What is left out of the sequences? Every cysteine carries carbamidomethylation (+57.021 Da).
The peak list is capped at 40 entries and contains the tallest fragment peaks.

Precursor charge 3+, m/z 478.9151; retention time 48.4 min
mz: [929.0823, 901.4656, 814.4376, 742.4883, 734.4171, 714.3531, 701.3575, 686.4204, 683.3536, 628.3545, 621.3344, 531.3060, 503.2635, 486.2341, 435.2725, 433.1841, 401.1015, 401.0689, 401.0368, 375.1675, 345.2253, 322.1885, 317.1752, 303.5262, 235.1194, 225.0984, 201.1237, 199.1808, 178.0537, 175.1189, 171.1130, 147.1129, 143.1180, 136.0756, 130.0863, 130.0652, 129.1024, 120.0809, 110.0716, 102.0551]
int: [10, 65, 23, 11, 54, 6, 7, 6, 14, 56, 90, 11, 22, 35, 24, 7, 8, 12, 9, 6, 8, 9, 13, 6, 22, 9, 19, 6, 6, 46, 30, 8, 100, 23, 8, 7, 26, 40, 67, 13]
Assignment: AVEPHSWPWAVR
Certainty: 0.99
Modifications: none; Monoisotopic mass: 1433.7204 Da; Explained intensity: 48%; Measured neutral mass: 1433.723 Da
Assignments:
ion	m/z
y(1)	175.1189
y(3)	345.2253
y(4)	531.3060
y(5)	628.3545
y(6)	814.4376
y(7)	901.4656
b(2)	171.1130
a(2)	143.1180
internal HS	225.0984
internal PH	235.1194
immonium E	102.0551
immonium H	110.0716
Apparently also in the isolation window: KPYNPTLGEIFR, 3+, precursor 478.93. Ions: y(2) 322.1885, y(3) 435.2725, b(4) 503.2635, y(5) 621.3344, b(6) 701.3575, y(6) 734.4171

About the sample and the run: The sample was prepared from Schistosoma mansoni. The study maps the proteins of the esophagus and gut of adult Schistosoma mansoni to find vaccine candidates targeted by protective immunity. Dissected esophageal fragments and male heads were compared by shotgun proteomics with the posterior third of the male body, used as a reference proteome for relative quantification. The sample: material: esophageal fragment; time: adult, 45 days after mouse infection. The enzyme used for digestion was trypsin.